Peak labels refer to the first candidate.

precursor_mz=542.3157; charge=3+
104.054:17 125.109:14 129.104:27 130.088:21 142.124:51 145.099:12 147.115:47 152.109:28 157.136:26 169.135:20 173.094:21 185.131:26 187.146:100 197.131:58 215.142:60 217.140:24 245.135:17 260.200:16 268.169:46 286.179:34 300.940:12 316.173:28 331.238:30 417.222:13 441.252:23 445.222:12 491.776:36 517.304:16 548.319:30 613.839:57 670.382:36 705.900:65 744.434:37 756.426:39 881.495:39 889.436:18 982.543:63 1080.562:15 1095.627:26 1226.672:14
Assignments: [(147.115, "y1"), (260.200, "y2"), (331.238, "y3"), (517.304, "y5"), (982.543, "y9"), (491.776, "y9²⁺"), (1095.627, "y10"), (548.319, "y10²⁺"), (1226.672, "y11"), (613.839, "y11²⁺"), (670.382, "y12²⁺"), (705.900, "y13²⁺"), (756.426, "y14²⁺"), (215.142, "b2"), (286.179, "b3"), (744.434, "b7"), (881.495, "b8"), (441.252, "b8²⁺"), (129.104, "y1-H2O"), (130.088, "y1-NH3"), (197.131, "b2-H2O"), (268.169, "b3-H2O"), (187.146, "a2"), (145.099, "int. TA-CO"), (157.136, "int. AL-CO"), (173.094, "int. TA"), (185.131, "int. AL"), (217.140, "int. LM-CO"), (245.135, "int. LM"), (316.173, "int. ALM"), (417.222, "int. TALM"), (104.054, "imm M")]
Best candidate: LTALMITHNLADALK, probability 0.99
PTMs: none
Calculated mass: 1623.9018 Da
Matched intensity: 87%
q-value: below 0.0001
From protein: ATP-binding cassette domain-containing protein (KII88_00350, A0AB35FWN8)
Species: Leuconostoc gelidum
Stretches of unproven order: N9-L10, A11-D12

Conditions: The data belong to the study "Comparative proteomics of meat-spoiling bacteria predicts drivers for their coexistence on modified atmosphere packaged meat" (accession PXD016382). The sample: material: bacterial cells; medium: meat simulation medium; time: exponential growth phase. Digestion: trypsin. Acquisition details: instrument Q Exactive HF-X, fragmentation HCD.